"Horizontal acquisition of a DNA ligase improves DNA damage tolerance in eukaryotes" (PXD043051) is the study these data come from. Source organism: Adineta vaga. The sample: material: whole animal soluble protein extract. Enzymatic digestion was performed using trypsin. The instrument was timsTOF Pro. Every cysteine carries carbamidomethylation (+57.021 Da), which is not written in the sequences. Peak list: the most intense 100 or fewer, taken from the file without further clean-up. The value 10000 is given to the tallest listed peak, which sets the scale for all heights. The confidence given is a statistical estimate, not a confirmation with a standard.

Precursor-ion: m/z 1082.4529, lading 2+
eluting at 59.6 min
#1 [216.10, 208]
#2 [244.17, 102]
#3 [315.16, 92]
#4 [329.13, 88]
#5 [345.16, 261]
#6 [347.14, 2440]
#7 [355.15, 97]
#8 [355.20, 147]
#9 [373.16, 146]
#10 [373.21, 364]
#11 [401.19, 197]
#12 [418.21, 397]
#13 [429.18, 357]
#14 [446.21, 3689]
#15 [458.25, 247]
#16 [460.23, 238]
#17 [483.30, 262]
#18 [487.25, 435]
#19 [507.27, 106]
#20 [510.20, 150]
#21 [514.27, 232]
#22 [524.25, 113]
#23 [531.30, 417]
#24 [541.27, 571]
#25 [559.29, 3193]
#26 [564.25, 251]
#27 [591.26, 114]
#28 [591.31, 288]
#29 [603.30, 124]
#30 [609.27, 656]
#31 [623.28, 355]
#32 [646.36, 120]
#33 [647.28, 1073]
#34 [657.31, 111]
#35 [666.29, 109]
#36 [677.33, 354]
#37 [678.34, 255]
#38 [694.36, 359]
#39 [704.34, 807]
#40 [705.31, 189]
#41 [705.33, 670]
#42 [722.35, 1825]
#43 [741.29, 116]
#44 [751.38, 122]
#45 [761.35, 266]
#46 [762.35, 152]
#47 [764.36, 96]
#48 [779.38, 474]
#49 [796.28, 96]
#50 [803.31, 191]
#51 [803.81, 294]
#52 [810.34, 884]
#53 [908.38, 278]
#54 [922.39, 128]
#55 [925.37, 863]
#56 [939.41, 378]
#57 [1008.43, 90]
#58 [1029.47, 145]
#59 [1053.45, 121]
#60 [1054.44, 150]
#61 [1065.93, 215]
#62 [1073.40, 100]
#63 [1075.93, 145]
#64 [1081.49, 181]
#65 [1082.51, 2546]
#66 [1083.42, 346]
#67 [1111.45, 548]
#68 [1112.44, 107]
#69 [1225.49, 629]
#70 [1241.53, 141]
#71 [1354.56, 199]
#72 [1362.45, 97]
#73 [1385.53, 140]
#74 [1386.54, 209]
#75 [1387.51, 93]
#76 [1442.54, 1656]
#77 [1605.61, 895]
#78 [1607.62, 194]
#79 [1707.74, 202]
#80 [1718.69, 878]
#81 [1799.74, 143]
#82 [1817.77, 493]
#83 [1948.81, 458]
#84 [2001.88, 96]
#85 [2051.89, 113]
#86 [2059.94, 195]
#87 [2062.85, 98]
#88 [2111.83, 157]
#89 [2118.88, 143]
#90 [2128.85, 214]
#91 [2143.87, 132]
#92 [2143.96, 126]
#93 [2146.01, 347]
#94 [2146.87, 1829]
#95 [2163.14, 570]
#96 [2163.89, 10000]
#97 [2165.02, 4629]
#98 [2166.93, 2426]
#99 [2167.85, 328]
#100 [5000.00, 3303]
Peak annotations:
244.17	y2
373.21	y3
487.25	y4
647.28	y5
810.34	y6
925.37	y7
1111.45	y8
1225.49	y9
1385.53	y10
1442.54	y11
1605.61	y12
803.31	y12²⁺
1718.69	y13
1817.77	y14
1948.81	y15
2062.85	y16
216.10	b2
347.14	b3
446.21	b4
559.29	b5
722.35	b6
779.38	b7
939.41	b8
1053.45	b9
1354.56	b11
355.20	y3-H2O
329.13	b3-H2O
429.18	b4-NH3
704.34	b6-H2O
418.21	a4
531.30	a5
694.36	a6
751.38	a7
2163.89	precursor
345.16	internal-NMV
458.25	internal-NMVI
507.27	internal-MVIY
803.81	y12²⁺ M+1
1386.54	y10 M+1
Plausible peptides:
* TNMVIYGCNWDYCNEPK (very high, 99%)
Elemental formula: C93H134N24O30S3; Mass error: +2.4 ppm; Bond coverage: 15 of 16; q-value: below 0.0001; Protein match: Sodefrin repeats A (B3G3Z6); Measured neutral mass: 2162.891 Da; Stretches of unproven order: P16-K17